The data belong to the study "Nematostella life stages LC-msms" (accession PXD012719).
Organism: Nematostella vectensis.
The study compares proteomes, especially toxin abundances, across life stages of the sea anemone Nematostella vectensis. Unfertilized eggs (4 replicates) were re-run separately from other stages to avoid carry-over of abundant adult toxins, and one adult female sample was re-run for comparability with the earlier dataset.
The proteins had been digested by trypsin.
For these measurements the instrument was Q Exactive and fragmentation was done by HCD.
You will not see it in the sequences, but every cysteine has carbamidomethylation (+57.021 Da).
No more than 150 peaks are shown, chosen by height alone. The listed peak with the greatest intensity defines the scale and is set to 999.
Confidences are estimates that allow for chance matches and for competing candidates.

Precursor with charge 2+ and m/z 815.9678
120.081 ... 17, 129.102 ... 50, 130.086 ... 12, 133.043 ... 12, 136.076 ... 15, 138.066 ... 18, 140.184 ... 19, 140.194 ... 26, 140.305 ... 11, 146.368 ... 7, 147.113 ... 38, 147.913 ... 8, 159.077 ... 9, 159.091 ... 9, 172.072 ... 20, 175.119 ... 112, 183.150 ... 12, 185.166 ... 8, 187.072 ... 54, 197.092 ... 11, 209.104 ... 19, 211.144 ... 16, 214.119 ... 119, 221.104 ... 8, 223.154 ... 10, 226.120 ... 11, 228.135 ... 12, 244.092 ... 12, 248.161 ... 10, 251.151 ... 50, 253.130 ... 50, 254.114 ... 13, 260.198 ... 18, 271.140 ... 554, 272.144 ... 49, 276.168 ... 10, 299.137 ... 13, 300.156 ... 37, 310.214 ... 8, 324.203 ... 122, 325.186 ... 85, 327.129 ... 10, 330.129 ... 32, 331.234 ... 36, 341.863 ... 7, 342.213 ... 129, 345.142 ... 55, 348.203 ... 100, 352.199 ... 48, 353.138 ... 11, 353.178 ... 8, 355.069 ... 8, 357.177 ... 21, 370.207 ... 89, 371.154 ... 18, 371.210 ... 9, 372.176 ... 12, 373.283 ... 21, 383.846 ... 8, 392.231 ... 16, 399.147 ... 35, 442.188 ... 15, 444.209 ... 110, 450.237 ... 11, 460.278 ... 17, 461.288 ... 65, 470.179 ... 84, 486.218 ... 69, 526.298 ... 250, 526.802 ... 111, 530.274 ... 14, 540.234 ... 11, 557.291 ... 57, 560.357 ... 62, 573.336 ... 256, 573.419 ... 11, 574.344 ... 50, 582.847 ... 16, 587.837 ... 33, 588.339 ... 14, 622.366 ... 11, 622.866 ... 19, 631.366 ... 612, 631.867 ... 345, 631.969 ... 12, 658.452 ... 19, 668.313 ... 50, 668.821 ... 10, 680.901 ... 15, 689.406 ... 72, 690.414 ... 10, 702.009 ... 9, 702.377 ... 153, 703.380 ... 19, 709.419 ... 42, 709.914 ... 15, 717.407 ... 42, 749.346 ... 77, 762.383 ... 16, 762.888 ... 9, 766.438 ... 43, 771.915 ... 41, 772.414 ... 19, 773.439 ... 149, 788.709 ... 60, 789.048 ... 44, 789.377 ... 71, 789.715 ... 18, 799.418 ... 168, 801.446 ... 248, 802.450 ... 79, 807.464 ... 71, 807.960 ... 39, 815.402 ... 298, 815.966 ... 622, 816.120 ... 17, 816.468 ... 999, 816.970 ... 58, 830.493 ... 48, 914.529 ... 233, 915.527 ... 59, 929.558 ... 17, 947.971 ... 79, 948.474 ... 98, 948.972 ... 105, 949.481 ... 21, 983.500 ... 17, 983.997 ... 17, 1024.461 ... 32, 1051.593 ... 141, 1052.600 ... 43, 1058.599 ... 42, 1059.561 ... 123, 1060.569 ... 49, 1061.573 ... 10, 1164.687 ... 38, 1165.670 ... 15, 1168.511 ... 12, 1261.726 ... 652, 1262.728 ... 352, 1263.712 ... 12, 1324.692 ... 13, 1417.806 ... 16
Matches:
1. VNGVPLHLVEPSTLR [0.99]
Formula: C73H123N21O21; Monoisotopic mass: 1629.9202 Da; Matched intensity: 69%; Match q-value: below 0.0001; Source protein: Small ribosomal subunit protein uS9 (NEMVEDRAFT_v1g245162, A7SGN4); Organism: Nematostella vectensis; Order taken from the database: P11-L14
Annotation:
- int. NG, 172.072
- y1, 175.119
- int. PL-CO, 183.150
- b2-NH3, 197.092
- int. PL, 211.144
- b2, 214.119
- int. LH-CO, 223.154
- int. LH, 251.151
- b3-H2O, 253.130
- b3-NH3, 254.114
- b3, 271.140
- b3 13C, 272.144
- int. VPL, 310.214
- a4, 342.213
- int. PLH, 348.203
- b4-H2O, 352.199
- b4-NH3, 353.178
- b4, 370.207
- b4 13C, 371.210
- b5-NH3, 450.237
- int. PLHL, 461.288
- y9++, 526.298
- y9++ 13C, 526.802
- int. PLHLV, 560.357
- y5, 573.336
- y5 13C, 574.344
- y10++, 582.847
- y11-H2O++, 622.366
- y11++, 631.366
- y11++ 13C, 631.867
- y12++, 680.901
- a7, 689.406
- a7 13C, 690.414
- y6, 702.377
- y6 13C, 703.380
- y13++, 709.419
- y13++ 13C, 709.914
- b7, 717.407
- y14++, 766.438
- y7, 801.446
- y7 13C, 802.450
- prec++, 815.966
- prec++ 13C, 816.468
- prec++ 13C2, 816.970
- b8, 830.493
- y8, 914.529
- y8 13C, 915.527
- b9, 929.558
- y9, 1051.593
- y9 13C, 1052.600
- b10, 1058.599
- y11, 1261.726
- y11 13C, 1262.728
- y13, 1417.806